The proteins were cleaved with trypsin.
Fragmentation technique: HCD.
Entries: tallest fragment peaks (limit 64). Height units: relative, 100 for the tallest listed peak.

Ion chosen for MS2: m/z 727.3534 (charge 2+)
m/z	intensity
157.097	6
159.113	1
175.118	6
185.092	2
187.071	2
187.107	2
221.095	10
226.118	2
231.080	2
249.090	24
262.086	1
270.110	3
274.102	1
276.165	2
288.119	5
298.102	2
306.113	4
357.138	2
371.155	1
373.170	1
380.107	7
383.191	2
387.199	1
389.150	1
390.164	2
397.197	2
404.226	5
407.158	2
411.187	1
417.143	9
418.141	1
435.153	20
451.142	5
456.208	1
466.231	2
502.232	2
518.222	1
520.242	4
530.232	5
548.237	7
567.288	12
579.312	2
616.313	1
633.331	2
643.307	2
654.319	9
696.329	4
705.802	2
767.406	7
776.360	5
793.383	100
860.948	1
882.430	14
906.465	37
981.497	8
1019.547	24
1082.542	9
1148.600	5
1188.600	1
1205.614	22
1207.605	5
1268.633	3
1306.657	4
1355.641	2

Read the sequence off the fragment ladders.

The uncharged mass of the precursor at m/z 727.3534 (2+) is 1452.692 Da.

Starting from water plus a proton (19.018), the y series reads from the C-terminus:
y1 175.118: +156.100 = R
y2 276.165: +101.047 = T
y3 404.226: +128.061 = Q
y4 567.288: +163.062 = Y
y5 696.329: +129.041 = E
y6 793.383: +97.054 = P
y7 906.465: +113.082 = L/I
y8 1019.547: +113.082 = L/I
y9 1148.600: +129.053 = E
y10 1205.614: +57.014 = G
y11 1306.657: +101.043 = T
Mass difference, last y ion to MH+: 147.04 = M(+15.99)

b series read N-terminus first; origin at a proton (1.007):
b2 249.090: +248.083 = a gap, perhaps M(+15.99) + T
b3 306.113: +57.023 = G
b4 435.153: +129.040 = E
b5 548.237: +113.084 = L/I

Matched peptide: M[Oxidation]TGEILPEYQTR. Calculated mass: 1452.692 Da. Telling L from I takes more than these masses.

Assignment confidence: near certain, 99%
Ions assigned: 175.12 is y1; 276.17 is y2; 404.23 is y3; 567.29 is y4; 696.33 is y5; 793.38 is y6; 397.20 is y6++; 906.47 is y7; 1019.55 is y8; 1148.60 is y9; 1205.61 is y10; 1306.66 is y11; 249.09 is b2; 306.11 is b3; 435.15 is b4; 548.24 is b5; 387.20 is y3-NH3; 776.36 is y6-NH3; 1188.60 is y10-NH3; 185.09 is b2-CH4SO; 231.08 is b2-H2O; 371.16 is b4-CH4SO; 417.14 is b4-H2O; 530.23 is b5-H2O; 643.31 is b6-H2O; 221.10 is a2; 407.16 is a4; 520.24 is a5; 187.07 is internal GE; 270.11 is internal TGE-H2O; 288.12 is internal TGE; 390.16 is internal PEY; 518.22 is internal PEYQ